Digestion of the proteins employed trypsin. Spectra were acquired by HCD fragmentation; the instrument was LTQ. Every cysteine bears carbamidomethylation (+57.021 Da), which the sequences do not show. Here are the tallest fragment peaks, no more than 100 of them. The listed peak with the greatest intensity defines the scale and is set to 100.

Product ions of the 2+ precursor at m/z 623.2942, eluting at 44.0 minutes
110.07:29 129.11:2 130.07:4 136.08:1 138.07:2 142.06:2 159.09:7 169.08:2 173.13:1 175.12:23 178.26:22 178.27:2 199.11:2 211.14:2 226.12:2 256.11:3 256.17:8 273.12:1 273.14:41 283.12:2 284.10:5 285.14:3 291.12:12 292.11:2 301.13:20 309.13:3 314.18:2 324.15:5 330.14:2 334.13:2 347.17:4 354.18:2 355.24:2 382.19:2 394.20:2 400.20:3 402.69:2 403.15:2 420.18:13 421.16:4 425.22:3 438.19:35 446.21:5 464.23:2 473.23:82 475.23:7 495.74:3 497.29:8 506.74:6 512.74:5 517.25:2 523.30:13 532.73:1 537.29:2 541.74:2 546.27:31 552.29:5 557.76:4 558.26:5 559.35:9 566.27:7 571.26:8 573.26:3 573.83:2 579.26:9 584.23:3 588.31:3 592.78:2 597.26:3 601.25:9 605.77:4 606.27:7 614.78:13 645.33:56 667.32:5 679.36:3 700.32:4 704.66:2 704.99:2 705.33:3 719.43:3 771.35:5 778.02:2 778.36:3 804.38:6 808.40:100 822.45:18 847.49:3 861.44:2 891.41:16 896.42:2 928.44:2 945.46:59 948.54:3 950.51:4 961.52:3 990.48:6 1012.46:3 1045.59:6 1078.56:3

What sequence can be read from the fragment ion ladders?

Precursor: m/z 623.2942; charge: 2+; neutral mass: 1244.574 Da.

The y ladder begins at 19.018 (water plus a proton) and is read from the C-terminus:
y1 175.12: +156.10 = R
y3 347.17: +172.05 = a gap that could be D + G
y4 475.23: +128.06 = Q
y5 546.27: +71.04 = A
y6 645.33: +99.06 = V
y7 808.40: +163.07 = Y
y8 945.46: +137.06 = H
Gap between the last y ion and the whole peptide (MH+): 300.12 = a gap that could be H + Y, or N + W

b series (read from the N-terminus; start 1.007, a proton):
b2 301.13: +300.12 = a gap that could be H + Y, or N + W
b3 438.19: +137.06 = H
b4 601.25: +163.06 = Y
b5 700.32: +99.07 = V

So far the sequence reads [300.12 Da]HYVAQ[172.05 Da]R, with masses in place of the unread parts.

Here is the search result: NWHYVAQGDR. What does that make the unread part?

NW weighs 300.122, for the gap of 300.12.
GD weighs 172.048, for the gap of 172.05.
The whole peptide comes to 1244.569 Da, against 1244.574 measured.

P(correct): 0.99
Assigned peaks: immonium H = 110.07 | immonium Y = 136.08 | immonium W = 159.09 | y1 = 175.12 | y2-NH3 = 273.12 | a2 = 273.14 | b2-H2O = 283.12 | b2-NH3 = 284.10 | b2 = 301.13 | internal WH = 324.15 | y3-NH3 = 330.14 | y3 = 347.17 | internal HYV = 400.20 | b3-H2O = 420.18 | b3-NH3 = 421.16 | b3 = 438.19 | y8-H2O^2+ = 464.23 | y8^2+ = 473.23 | y4 = 475.23 | y5 = 546.27 | y9-NH3^2+ = 557.76 | y9-NH3^2+ M+1 = 558.26 | y9^2+ = 566.27 | a4 = 573.26 | b4-NH3 = 584.23 | b4 = 601.25 | p-NH3^2+ = 614.78 | y6 = 645.33 | b5 = 700.32 | y7 = 808.40 | y8-NH3 = 928.44 | y8 = 945.46
Likely also present: AALVSHSNFGSR, 2+, precursor 623.32. Ions: b3 = 256.17 | b4 = 355.24 | y6 = 667.32 | y7 = 804.38 | y8 = 891.41 | y9 = 990.48